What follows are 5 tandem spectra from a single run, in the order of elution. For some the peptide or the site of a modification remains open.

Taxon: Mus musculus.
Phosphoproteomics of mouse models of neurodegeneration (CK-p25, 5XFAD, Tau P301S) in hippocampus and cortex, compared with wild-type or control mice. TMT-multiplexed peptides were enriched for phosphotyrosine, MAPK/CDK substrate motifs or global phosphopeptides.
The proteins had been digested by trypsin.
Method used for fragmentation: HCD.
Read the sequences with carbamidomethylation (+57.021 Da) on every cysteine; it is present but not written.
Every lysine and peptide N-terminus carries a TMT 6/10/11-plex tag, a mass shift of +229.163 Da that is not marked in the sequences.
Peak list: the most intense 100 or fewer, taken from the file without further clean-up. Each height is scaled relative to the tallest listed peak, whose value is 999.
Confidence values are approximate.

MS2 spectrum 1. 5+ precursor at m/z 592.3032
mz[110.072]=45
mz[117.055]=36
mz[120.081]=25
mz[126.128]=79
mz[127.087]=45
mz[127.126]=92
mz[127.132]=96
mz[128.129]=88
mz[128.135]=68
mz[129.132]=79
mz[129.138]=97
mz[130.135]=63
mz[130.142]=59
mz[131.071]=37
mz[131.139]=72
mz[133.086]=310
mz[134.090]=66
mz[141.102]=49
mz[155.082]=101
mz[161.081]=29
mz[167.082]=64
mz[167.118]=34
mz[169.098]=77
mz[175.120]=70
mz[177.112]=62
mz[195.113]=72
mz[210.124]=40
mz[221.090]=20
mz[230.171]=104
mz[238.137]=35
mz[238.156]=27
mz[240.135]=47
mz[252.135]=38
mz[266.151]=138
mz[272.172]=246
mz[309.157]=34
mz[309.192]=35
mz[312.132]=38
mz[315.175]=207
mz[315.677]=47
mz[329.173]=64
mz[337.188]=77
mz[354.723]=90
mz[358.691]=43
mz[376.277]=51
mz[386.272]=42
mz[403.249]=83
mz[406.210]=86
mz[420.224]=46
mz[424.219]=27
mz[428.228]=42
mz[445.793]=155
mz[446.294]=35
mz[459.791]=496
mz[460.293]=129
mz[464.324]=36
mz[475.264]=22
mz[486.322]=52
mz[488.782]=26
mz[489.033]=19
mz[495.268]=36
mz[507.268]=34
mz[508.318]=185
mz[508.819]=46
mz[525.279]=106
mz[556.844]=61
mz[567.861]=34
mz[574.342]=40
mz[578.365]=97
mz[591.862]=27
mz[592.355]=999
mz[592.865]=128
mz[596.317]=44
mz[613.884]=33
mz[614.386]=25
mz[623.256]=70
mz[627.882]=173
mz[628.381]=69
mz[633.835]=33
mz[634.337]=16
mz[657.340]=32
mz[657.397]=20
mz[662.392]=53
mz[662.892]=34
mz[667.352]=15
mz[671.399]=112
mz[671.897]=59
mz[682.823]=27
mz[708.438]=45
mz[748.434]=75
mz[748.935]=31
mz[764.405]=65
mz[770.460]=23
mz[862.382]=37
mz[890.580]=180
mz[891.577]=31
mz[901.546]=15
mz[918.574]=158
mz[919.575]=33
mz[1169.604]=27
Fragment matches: 459.791 is b7(2+) | 272.172 is y2 | 508.318 is b8(2+) | 890.580 is a7 | 627.882 is b11(2+) | 918.574 is b7 | 266.151 is internal APP | 460.293 is b7(2+) isotope | 671.399 is b12(2+) | 525.279 is y5-98 | 230.171 is cleaved tag | 155.082 is internal PG | 129.138 is tag reporter | 127.132 is tag reporter | 127.126 is tag reporter | 354.723 is b5(2+) | 128.129 is tag reporter | 403.249 is b6(2+) | 129.132 is tag reporter | 126.128 is tag reporter | 337.188 is internal PPAA | 169.098 is internal AP | 748.434 is b14(2+) | 195.113 is internal PP | 131.139 is tag reporter | 175.120 is y1 | 623.256 is y5 | 628.381 is b11(2+) isotope | 128.135 is tag reporter | 764.405 is y8-98 | 130.135 is tag reporter | 556.844 is b9(2+) | 130.142 is tag reporter | 671.897 is b12(2+) isotope | 662.392 is b12-18(2+) | 141.102 is internal AP-28 | 240.135 is internal PAA | 508.819 is b8(2+) isotope | 420.224 is internal PGPPA | 127.087 is internal PG-28 | 708.438 is b5 | 596.317 is y6-98 | 428.228 is y4-98 | 386.272 is b1 | 252.135 is internal PPG | 312.132 is y5(2+) | 862.382 is y8 | 662.892 is b12-18(2+) isotope | 167.118 is internal PP-28 | 919.575 is b7 isotope | 891.577 is a7 isotope | 748.935 is b14(2+) isotope | 682.823 is y14-98(2+) | 424.219 is internal PPAAS | 667.352 is y7-98 | 901.546 is b7-17
Leading candidate: RAPPGPLPPAASPGPPAAS(+79.97)PPAAPSS(+79.97)PR
Match probability: 95%
Next best: none close
PTMs: phosphorylation on S19 and phosphorylation on S26; Theoretical neutral mass: 2956.4564 Da; Residues the ladder does not order: A2-G5, P13-G14, P15-P20, P21-A23, P24-S26

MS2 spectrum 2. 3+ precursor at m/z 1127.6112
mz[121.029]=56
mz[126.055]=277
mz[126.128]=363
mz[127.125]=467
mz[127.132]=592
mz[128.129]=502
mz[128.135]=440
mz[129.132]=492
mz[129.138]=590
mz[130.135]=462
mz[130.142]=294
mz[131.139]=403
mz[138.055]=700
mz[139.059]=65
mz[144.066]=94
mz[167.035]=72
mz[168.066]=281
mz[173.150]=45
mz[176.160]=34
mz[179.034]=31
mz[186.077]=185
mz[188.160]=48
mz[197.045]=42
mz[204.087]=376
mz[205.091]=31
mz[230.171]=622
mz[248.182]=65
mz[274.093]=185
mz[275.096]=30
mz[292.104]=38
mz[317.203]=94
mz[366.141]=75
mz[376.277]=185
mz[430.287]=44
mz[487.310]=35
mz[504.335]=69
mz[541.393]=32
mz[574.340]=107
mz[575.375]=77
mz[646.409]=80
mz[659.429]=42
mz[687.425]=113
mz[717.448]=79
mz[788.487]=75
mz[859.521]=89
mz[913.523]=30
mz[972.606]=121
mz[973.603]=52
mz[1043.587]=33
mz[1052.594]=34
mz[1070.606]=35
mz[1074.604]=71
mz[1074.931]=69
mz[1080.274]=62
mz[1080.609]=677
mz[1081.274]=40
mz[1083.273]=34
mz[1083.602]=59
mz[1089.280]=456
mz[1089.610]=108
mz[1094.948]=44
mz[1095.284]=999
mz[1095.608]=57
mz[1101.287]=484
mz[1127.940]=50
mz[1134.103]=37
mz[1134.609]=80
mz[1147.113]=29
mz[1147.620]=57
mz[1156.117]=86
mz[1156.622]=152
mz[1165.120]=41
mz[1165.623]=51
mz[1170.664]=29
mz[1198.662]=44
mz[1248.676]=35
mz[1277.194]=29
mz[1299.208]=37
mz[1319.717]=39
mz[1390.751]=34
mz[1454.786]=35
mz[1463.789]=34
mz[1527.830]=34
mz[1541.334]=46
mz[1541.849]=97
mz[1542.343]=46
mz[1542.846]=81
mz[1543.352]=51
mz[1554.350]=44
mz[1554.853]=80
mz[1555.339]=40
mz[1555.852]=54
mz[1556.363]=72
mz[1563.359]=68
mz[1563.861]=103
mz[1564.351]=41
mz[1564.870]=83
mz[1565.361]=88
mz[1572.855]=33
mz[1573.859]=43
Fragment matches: 230.171 is cleaved tag | 127.132 is tag reporter | 129.138 is tag reporter | 128.129 is tag reporter | 129.132 is tag reporter | 127.125 is tag reporter | 130.135 is tag reporter | 128.135 is tag reporter | 131.139 is tag reporter | 126.128 is tag reporter | 130.142 is tag reporter | 376.277 is y1 | 1156.622 is b18-98(2+) isotope | 972.606 is y8 | 687.425 is b5 | 574.340 is b4 | 317.203 is b1 | 859.521 is y7 | 1156.117 is b18-98(2+) | 646.409 is y4 | 717.448 is y5 | 575.375 is y3 | 788.487 is y6 | 504.335 is y2 | 973.603 is y8 isotope | 430.287 is b2 | 1094.948 is precursor-98(3+) | 1198.662 is b9 | 659.429 is a5 | 1070.606 is y9-17 | 487.310 is b3 | 1052.594 is b8-17 | 913.523 is b7 | 1170.664 is a9
Leading candidate: SIGSLPEREPSASTS(+79.97)QKDLAAAAAQK
Match probability: 30%
Next best: SIGSLPEREPS(+79.97)ASTSQKDLAAAAAQK, probability 30%; SIGSLPEREPSAS(+79.97)TSQKDLAAAAAQK, probability 25%; SIGSLPEREPSAST(+79.97)SQKDLAAAAAQK, probability 15%
The site of the modification is ambiguous.

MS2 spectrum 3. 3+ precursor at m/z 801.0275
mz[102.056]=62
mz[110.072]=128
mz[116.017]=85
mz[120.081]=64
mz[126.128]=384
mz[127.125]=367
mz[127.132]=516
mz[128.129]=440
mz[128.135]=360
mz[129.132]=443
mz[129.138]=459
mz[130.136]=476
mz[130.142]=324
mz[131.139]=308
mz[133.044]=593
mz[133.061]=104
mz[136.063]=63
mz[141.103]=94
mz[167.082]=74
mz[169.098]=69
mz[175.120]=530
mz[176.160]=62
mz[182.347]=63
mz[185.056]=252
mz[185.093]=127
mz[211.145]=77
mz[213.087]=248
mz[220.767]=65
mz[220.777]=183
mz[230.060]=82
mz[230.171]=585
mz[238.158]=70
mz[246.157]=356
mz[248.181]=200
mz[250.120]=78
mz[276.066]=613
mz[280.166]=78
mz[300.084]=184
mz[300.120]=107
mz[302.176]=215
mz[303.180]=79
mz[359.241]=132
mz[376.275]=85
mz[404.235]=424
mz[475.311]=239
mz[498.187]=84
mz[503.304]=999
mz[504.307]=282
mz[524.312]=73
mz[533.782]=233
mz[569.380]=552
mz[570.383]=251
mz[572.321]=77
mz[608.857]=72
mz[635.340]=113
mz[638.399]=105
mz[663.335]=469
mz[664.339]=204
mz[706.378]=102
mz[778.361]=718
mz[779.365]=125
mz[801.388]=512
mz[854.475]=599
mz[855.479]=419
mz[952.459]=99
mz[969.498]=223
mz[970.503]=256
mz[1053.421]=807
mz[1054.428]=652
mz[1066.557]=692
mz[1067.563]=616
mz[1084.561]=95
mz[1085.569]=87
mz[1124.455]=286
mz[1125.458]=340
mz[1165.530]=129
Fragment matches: 503.304 is b3 | 1053.421 is b7 | 778.361 is b5 | 1066.557 is y10-98 | 1054.428 is b7 isotope | 1067.563 is y10-98 isotope | 276.066 is internal CD | 854.475 is y8-98 | 133.044 is C(cam) immonium | 230.171 is cleaved tag | 569.380 is y5 | 175.120 is y1 | 127.132 is tag reporter | 130.136 is tag reporter | 663.335 is b4 | 129.138 is tag reporter | 129.132 is tag reporter | 128.129 is tag reporter | 404.235 is b2 | 855.479 is y8-98 isotope | 126.128 is tag reporter | 127.125 is tag reporter | 128.135 is tag reporter | 246.157 is y2 | 1125.458 is b8 isotope | 130.142 is tag reporter | 131.139 is tag reporter | 1124.455 is b8 | 504.307 is b3 isotope | 970.503 is y9-98 isotope | 570.383 is y5 isotope | 213.087 is internal PD | 475.311 is a3 | 533.782 is y10-98(2+) | 969.498 is y9-98 | 664.339 is b4 isotope | 359.241 is y3 | 185.093 is internal PD-28 | 779.365 is b5 isotope | 635.340 is a4 | 300.120 is internal PDS | 638.399 is y6-98 | 952.459 is y8 | 211.145 is internal LP | 102.056 is E immonium
Leading candidate: SSVCDCDALPDSES(+79.97)PLLAR
Match probability: 98%
Next best: none close
PTMs: phosphorylation on S14; Theoretical neutral mass: 2400.0541 Da; Residues the ladder does not order: S1-S2, C6-D7, L9-D11, S12-S14, P15-L16

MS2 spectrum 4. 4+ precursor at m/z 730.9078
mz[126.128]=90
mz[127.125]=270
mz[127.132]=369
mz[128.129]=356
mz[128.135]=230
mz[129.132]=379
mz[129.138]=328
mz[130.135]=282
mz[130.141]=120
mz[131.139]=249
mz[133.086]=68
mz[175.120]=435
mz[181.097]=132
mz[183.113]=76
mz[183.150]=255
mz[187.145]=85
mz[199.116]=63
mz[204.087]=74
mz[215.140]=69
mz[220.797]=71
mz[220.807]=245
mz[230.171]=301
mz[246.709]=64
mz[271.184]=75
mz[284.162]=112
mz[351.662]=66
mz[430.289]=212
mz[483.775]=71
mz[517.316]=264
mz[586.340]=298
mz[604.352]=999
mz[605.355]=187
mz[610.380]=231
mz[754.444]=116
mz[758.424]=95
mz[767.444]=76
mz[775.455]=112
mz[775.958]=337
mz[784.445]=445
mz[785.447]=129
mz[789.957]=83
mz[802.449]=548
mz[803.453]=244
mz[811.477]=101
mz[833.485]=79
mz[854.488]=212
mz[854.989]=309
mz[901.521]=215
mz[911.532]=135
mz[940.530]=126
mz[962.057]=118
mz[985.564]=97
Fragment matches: 604.352 is b4 | 802.449 is b6 | 784.445 is b6-18 | 175.120 is y1 | 129.132 is tag reporter | 127.132 is tag reporter | 128.129 is tag reporter | 129.138 is tag reporter | 854.989 is y14-98(2+) isotope | 230.171 is cleaved tag | 586.340 is b4-18 | 130.135 is tag reporter | 127.125 is tag reporter | 517.316 is b3 | 131.139 is tag reporter | 803.453 is b6 isotope | 610.380 is y5-98 | 128.135 is tag reporter | 901.521 is b7 | 854.488 is y14-98(2+) | 430.289 is b2 | 605.355 is b4 isotope | 785.447 is b6-18 isotope | 130.141 is tag reporter | 775.455 is y12-98(2+) | 126.128 is tag reporter | 187.145 is internal TL-28 | 271.184 is y4(2+) | 215.140 is internal TL
Leading candidate: SLSSPTVTLSAPLEGAKDS(+79.97)PIRR
Match probability: 90%
Next best: none close
PTMs: phosphorylation on S19; Theoretical neutral mass: 2919.5836 Da; Residues the ladder does not order: S1-L2, P5-T6, T8-S19, P20-R22

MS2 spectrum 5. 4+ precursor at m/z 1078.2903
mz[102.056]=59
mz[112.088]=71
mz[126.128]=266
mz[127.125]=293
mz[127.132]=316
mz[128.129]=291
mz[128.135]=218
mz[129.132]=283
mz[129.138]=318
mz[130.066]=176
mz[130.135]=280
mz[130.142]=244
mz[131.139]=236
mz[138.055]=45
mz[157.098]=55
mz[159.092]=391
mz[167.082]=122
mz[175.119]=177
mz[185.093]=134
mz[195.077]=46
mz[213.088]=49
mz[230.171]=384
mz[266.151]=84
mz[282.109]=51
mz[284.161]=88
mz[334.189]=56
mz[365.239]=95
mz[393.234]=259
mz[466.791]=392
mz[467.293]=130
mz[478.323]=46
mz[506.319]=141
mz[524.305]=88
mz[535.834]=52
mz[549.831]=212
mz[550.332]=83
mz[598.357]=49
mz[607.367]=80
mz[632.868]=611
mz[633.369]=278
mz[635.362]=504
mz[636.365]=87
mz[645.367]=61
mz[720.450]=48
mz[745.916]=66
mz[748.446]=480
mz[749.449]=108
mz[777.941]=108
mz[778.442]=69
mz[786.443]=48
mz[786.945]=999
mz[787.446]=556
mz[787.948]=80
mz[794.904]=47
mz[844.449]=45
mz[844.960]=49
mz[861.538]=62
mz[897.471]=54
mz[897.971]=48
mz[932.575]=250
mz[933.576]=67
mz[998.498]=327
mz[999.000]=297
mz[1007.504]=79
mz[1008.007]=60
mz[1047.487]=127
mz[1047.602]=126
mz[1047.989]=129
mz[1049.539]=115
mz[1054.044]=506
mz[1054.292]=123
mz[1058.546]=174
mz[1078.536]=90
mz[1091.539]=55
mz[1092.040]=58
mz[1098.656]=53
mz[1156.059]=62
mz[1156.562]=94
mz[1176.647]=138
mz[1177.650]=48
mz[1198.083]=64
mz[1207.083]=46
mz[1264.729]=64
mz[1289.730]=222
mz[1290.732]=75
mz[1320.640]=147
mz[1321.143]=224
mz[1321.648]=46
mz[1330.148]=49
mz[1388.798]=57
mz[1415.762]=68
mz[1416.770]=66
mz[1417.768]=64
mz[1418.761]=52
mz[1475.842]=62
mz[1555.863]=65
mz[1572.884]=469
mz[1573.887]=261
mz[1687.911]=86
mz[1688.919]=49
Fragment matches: 786.945 is y12(2+) | 632.868 is b9-98(2+) | 787.446 is y12(2+) isotope | 635.362 is b3 | 748.446 is b4 | 1572.884 is y12 | 466.791 is y6(2+) | 159.092 is W immonium | 230.171 is cleaved tag | 998.498 is b16-98(2+) | 129.138 is tag reporter | 127.132 is tag reporter | 999.000 is b16-98(2+) isotope | 127.125 is tag reporter | 128.129 is tag reporter | 129.132 is tag reporter | 130.135 is tag reporter | 633.369 is b9-98(2+) isotope | 126.128 is tag reporter | 1573.887 is y12 isotope | 393.234 is b1 | 932.575 is y6 | 130.142 is tag reporter | 131.139 is tag reporter | 1321.143 is b21-98(2+) isotope | 1289.730 is y9 | 128.135 is tag reporter | 549.831 is b7(2+) | 175.119 is y1 | 1320.640 is b21-98(2+) | 506.319 is b2 | 1176.647 is y8 | 185.093 is internal PS | 467.293 is y6(2+) isotope | 1047.989 is b16(2+) isotope | 1047.487 is b16(2+) | 1047.602 is y7 | 167.082 is internal PS-18 | 777.941 is y12-18(2+) | 749.449 is b4 isotope | 365.239 is a1 | 1156.562 is b18-98(2+) isotope | 284.161 is internal PSV | 524.305 is y7(2+) | 636.365 is b3 isotope | 1687.911 is y13 | 266.151 is internal PSV-18 | 550.332 is b7(2+) isotope | 787.948 is y12(2+) 2nd isotope | 607.367 is a3 | 1290.732 is y9 isotope | 112.088 is R-17 immonium | 778.442 is y12-18(2+) isotope | 933.576 is y6 isotope | 745.916 is b11-98(2+) | 1555.863 is y12-17 | 1264.729 is b9-98 | 861.538 is y5 | 1156.059 is b18-98(2+) | 1475.842 is y11 | 645.367 is y9(2+) | 102.056 is E immonium | 1092.040 is b17-98(2+) isotope | 1388.798 is y10 | 157.098 is internal PS-28 | 1091.539 is b17-98(2+) | 897.471 is b14-98(2+) | 1098.656 is b7 | 213.088 is internal DP | 1688.919 is y13 isotope | 598.357 is b8(2+) | 897.971 is b14-98(2+) isotope | 1177.650 is y8 isotope | 720.450 is a4 | 794.904 is b11(2+) | 478.323 is a2 | 1321.648 is b21-98(2+) 2nd isotope
Leading candidate: YLELPPRPS(+79.97)PESSESDWETLDPSVLEDASLKER
Match probability: 98%
Next best: none close
PTMs: phosphorylation on S9; Theoretical neutral mass: 4309.1085 Da; Residues the ladder does not order: P5-R7, S9-E11, S12-D16, W17-L20, S29-E32